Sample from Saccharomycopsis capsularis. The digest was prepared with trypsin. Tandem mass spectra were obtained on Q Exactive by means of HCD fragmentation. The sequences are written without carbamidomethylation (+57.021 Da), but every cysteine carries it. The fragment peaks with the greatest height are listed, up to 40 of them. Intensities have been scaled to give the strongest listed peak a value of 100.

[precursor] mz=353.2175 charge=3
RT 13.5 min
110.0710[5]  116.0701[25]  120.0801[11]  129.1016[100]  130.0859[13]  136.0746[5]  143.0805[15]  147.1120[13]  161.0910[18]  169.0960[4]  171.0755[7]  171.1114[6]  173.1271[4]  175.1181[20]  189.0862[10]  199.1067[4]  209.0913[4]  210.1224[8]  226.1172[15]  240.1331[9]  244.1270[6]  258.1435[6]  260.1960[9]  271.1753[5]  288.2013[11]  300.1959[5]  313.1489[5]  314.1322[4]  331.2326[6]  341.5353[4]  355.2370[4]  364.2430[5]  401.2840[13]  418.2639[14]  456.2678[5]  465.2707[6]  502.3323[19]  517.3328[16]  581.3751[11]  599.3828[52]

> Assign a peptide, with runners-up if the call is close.
KSDKPTLIR - 0.99

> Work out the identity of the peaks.
175.1181: y1
199.1067: b2-17
271.1753: y2-17
288.2013: y2
300.1959: y5^2
313.1489: b3-18
314.1322: b3-17
355.2370: y6-18^2
364.2430: y6^2
401.2840: y3
456.2678: y8-18^2
465.2707: y8^2
502.3323: y4
581.3751: y5-18
599.3828: y5

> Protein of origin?
Transketolase (DASC09_018820, A0AAV5QIC9, Saccharomycopsis crataegensis), residues 233 to 241.

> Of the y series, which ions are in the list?
y1, y2, y3, y4, y5, y6 and y8.

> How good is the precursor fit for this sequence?
Theory gives m/z 353.2170; the error is then +1.4 ppm.